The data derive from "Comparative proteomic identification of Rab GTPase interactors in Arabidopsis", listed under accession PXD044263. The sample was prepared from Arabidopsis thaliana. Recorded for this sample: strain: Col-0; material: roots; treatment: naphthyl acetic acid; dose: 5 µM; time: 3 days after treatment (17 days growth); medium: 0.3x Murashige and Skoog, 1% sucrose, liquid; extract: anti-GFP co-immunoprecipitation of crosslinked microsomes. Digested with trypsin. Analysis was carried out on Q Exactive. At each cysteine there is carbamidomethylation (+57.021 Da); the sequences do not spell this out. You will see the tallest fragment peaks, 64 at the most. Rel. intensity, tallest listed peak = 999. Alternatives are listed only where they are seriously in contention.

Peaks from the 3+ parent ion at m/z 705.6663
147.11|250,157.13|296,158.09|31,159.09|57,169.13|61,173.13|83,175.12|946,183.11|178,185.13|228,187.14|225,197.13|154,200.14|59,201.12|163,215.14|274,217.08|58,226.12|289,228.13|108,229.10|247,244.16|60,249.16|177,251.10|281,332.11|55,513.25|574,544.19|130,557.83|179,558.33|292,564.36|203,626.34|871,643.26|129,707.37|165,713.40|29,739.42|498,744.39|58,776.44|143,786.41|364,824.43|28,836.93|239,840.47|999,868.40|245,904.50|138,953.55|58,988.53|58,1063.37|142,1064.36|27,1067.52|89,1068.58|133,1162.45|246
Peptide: VPESDDTSTDDITLLNSHR
Probability correct: 99%
Formula: C86H139N25O37 | Precursor error: +0.3 ppm | Intensity explained: 54% | Cleavages seen: 9 of 18 | Neutral mass: 2113.977 Da
Peak labels:
mz,ion
158.09,y1-NH3
169.13,a2
175.12,y1
187.14,int. IT-CO
197.13,b2
200.14,int. LN-CO
215.14,int. IT
217.08,int. ES
228.13,int. LN
332.11,int. ESD
513.25,y4
544.19,int. PESDD
626.34,y5
643.26,b6
739.42,y6
840.47,y7
953.55,y8
1068.58,y9
1162.45,b11